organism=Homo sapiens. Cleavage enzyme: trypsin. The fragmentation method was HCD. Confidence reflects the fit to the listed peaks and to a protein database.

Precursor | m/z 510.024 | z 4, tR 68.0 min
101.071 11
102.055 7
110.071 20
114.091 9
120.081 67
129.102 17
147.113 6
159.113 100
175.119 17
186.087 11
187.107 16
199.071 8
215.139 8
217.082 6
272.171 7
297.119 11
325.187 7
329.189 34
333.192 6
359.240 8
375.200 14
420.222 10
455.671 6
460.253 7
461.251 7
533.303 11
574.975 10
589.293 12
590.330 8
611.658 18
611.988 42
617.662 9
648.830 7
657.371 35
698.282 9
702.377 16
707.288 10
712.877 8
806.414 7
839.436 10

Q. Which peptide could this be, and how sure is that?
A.
1. SVQGQLKDTQLHLDDALR (prob. 99%)

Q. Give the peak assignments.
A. {"a2": 159.11, "imm. H": 110.07, "y1": 175.12, "y6": 702.38, "b2": 187.11, "y5": 589.29, "imm. Q": 101.07, "y7++": 420.22, "y7": 839.44, "y15+++": 574.98, "y16+++": 617.66, "y3": 359.24, "y12++": 712.88, "y11++": 648.83}